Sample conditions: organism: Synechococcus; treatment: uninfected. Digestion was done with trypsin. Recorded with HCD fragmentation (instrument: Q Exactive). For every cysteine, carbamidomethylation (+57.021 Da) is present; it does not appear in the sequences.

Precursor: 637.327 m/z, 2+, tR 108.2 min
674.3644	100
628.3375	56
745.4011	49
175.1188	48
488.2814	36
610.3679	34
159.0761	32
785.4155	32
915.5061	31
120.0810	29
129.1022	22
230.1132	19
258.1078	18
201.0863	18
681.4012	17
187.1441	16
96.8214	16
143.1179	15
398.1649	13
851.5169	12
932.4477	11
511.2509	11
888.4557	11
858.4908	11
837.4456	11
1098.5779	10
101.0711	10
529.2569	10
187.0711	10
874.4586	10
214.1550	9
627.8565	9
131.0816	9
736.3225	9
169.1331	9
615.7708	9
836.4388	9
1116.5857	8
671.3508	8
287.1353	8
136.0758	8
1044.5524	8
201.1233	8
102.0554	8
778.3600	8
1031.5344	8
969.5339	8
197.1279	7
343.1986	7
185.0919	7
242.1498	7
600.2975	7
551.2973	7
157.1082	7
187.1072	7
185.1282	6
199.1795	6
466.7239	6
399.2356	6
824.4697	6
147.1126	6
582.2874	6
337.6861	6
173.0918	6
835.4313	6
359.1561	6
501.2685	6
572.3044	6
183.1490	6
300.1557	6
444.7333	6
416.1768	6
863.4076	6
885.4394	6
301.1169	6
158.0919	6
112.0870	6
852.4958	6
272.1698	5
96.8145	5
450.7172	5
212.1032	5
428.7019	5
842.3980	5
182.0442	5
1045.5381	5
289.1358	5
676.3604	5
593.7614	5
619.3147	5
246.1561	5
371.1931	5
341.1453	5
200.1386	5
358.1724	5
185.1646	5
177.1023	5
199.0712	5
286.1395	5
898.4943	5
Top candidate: SAAEGLAPALM(+15.99)AR - highly likely, 85% / none of these - less likely, 15%
Modified residues: oxidation on M11
Chemical formula: C53H92N16O18S
Calculated monoisotopic mass: 1272.6496 Da
Explained intensity: 44%
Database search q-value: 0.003
Neutral mass: 1272.639 Da
Residues the ladder does not order: S1-A2, P8-M11
Fragment matches: y1 +R 175.1188, y2 +A 246.1561, y6 674.3644, y6 2+ 337.6861, y7 +A 745.4011, y8 +L 858.4908, y9 +G 915.5061, y10 +E 1044.5524, b2 +SA 159.0761, b3 +A 230.1132, b4 +E 359.1561, b5 +G 416.1768, b6 +L 529.2569, b7 +A 600.2975, y1-H2O 157.1082, y1-NH3 158.0919, y6-CH4SO 610.3679, y7-CH4SO 681.4012, b3-H2O 212.1032, b4-H2O 341.1453, b5-H2O 398.1649, b6-H2O 511.2509, b7-H2O 582.2874, a2 131.0816, a6 501.2685, a7 572.3044, int. GLA 242.1498, int. AEG 258.1078, int. EGL 300.1557, int. AEGL 371.1931, immonium E 102.0554, immonium R-NH3 112.0870